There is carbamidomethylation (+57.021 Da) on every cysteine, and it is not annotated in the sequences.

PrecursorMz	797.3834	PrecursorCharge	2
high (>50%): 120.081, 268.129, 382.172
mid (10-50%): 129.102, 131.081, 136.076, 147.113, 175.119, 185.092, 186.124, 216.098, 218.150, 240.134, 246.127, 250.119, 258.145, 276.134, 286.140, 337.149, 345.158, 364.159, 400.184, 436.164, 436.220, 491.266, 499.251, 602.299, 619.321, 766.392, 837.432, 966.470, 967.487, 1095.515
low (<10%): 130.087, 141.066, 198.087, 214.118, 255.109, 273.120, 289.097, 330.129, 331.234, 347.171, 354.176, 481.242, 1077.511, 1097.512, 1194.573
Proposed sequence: [+27.9949]-VGTNVEEAFQCIAK (highly likely)
Mods: formylation on the N-terminus
Chemical formula: C68H108N18O24S
Theoretical neutral mass: 1592.7505 Da
Cleavages seen: 12 of 13
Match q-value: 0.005
Protein match: Ras-related protein RABG3f (RABG3F, Q9LS94)
Organism: Arabidopsis thaliana
Residues the ladder does not order: V1-G2
Peak identities:
120.081 Imm-F
129.102 y1-H2O
130.087 y1-NH3
147.113 y1
185.092 b2
186.124 int NV-CO
198.087 int TN-H2O
214.118 int NV
216.098 int TN
218.150 y2
255.109 int GTN-H2O
258.145 a3
268.129 b3-H2O
273.120 int GTN
276.134 int FQ
286.140 b3
289.097 int QC
330.129 int EEA
331.234 y3
345.158 int CIA
347.171 int AFQ
382.172 b4-H2O
400.184 b4
436.164 int FQC
481.242 b5-H2O
491.266 y4
499.251 b5
602.299 y5-NH3
619.321 y5
766.392 y6
837.432 y7
966.470 y8
1077.511 y9-H2O
1095.515 y9
1194.573 y10

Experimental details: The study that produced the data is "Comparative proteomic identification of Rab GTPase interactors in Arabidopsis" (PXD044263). organism=Arabidopsis thaliana. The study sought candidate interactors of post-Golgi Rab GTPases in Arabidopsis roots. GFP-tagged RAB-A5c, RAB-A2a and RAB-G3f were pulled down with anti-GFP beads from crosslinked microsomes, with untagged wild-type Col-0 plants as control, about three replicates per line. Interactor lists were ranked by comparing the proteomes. The digest was prepared with trypsin. Mass spectrometer: Q Exactive.